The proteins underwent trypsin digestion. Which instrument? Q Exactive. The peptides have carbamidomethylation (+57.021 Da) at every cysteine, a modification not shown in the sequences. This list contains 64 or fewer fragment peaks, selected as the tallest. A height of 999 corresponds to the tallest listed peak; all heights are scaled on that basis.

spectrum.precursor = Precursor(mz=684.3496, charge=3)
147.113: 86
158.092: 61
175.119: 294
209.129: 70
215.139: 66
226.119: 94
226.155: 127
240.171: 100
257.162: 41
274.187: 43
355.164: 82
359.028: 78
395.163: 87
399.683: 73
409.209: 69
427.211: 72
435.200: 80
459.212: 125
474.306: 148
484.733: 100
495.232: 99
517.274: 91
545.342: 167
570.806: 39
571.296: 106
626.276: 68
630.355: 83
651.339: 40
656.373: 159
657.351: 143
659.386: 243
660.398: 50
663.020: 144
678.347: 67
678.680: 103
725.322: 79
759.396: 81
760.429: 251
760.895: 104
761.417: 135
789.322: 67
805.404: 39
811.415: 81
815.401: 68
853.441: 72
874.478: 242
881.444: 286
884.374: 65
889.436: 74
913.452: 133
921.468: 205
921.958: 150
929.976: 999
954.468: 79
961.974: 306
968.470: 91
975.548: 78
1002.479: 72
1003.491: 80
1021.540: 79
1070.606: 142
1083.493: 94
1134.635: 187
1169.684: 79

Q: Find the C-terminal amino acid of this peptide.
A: Arginine, symbol R.

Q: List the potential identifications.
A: KPGM[Oxidation]TRDDLFNTNASIVR, probability 99%

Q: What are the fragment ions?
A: 929.98 [b17-H2O(2+)], 961.97 [y17(2+)], 175.12 [y1], 881.44 [y16-CH4SO(2+)], 760.43 [y7], 659.39 [y6], 874.48 [y8], 1134.64 [y10], 545.34 [y5], 474.31 [y4], 663.02 [precursor-CH4SO(3+)], 913.45 [y16(2+)], 226.16 [b2], 459.21 [b8(2+)], 760.90 [y13(2+)], 678.68 [precursor-NH3(3+)], 811.42 [y14(2+)], 1021.54 [y9], 889.44 [b16(2+)], 209.13 [b2-NH3], 678.35 [precursor-H2O(3+)], 158.09 [y1-NH3], 274.19 [y2], 257.16 [y2-NH3]
Likely interfering peptide: HTQQMEQYNEELENVR, 3+, precursor 683.31. Ions: 495.23 [b4], 517.27 [y4], 626.28 [b5], 630.36 [y5], 759.40 [y6]